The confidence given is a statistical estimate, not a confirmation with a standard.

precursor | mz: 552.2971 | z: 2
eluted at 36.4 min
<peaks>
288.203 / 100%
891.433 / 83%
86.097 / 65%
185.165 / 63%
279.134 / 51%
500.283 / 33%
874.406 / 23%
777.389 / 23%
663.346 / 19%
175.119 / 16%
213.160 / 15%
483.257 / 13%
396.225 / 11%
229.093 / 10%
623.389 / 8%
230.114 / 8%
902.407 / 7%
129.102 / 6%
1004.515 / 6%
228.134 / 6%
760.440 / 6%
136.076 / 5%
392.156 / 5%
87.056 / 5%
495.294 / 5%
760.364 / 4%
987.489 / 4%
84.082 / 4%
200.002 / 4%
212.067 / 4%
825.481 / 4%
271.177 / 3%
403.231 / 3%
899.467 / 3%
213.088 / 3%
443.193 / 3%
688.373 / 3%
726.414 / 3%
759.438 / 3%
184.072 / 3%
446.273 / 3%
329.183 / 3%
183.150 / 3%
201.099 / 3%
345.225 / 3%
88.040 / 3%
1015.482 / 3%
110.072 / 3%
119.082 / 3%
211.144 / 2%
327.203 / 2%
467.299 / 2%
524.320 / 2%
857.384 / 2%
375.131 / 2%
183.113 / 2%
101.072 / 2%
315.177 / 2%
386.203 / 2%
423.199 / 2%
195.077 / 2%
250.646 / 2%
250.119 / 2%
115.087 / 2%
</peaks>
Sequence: VINNYPDIR (confidence 0.99)
Modified residues: none
Chemical formula: C49H78N14O15
Calculated monoisotopic mass: 1102.5771 Da
From protein: HEAT repeat domain-containing protein (FUT82_09015, A0A0B7GSG4)
Observed mass: 1102.580 Da
What each peak is:
y2	288.203
y7	891.433
L/I immonium	86.097
a2	185.165
y4	500.283
y7-NH3	874.406
y6	777.389
y5	663.346
y1	175.119
b2	213.160
y4-NH3	483.257
int NN	229.093
y8	1004.515
int IN	228.134
Y immonium	136.076
int NNY	392.156
N immonium	87.056
y6-NH3	760.364
y8-NH3	987.489
y2-NH3	271.177
y3	403.231
int PD	213.088
int NN-CO	201.099
D immonium	88.040
b3	327.203
y3-NH3	386.203
y4²⁺	250.646
Probably co-isolated: TQVIEADPNNQTGLR, 3+, precursor 552.62. Ions: b2 230.114, b3 329.183, y3 345.225, y4 446.273, y6 688.373, y8 899.467

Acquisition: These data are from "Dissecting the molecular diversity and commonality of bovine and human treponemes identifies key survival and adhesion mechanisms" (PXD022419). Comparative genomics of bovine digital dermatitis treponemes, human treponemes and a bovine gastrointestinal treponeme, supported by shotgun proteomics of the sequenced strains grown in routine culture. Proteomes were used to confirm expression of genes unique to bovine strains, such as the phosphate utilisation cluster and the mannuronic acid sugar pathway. Conditions of this sample: organism: Treponema phagedenis; material: cell pellet. The protease used was trypsin. MS used: Q Exactive.